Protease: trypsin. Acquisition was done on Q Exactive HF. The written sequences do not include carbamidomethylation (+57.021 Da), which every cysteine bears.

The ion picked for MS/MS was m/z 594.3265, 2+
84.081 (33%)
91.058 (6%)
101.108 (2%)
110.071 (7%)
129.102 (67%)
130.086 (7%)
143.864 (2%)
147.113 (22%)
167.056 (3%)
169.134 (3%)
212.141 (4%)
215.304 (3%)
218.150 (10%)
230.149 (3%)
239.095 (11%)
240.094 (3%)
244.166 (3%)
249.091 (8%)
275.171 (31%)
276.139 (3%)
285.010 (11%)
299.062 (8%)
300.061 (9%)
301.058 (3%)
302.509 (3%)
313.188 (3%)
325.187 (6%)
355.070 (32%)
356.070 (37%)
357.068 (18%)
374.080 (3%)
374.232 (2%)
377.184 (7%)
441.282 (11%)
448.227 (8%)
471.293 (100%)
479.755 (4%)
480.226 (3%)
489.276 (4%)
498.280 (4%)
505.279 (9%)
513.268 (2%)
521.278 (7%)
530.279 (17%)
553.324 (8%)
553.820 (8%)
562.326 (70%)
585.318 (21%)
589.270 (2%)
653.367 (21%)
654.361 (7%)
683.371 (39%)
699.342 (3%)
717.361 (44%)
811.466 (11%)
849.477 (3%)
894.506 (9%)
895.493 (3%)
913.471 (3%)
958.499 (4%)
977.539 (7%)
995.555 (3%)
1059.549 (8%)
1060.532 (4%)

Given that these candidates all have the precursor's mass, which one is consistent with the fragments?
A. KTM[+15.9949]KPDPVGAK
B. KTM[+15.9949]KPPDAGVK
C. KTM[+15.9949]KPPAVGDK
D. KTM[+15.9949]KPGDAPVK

A. b and y ion matches: 16 for A, 12 for B, 12 for C and 11 for D.

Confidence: near certain, 99%
Peak labels: 84.081 imm. K-NH3; 101.108 a1; 129.102 y1-H2O; 130.086 y1-NH3; 147.113 y1; 212.141 b2-H2O; 218.150 y2; 230.149 b2; 249.091 int. TM[+15.9949]; 275.171 y3; 276.139 int. M[+15.9949]K; 313.188 b3-CH4SO; 325.187 int. PVGA; 377.184 b3; 441.282 b4-CH4SO; 471.293 y5; 479.755 y9^2+; 498.280 y10-CH4SO^2+; 505.279 b4; 521.278 b10^2+; 530.279 y10^2+; 562.326 precursor-CH4SO^2+; 585.318 precursor-H2O^2+; 683.371 y7; 699.342 b6-H2O; 717.361 b6; 811.466 y8; 849.477 b8-CH4SO; 894.506 y9-CH4SO; 913.471 b8; 958.499 y9; 977.539 b10-CH4SO; 995.555 y10-CH4SO; 1059.549 y10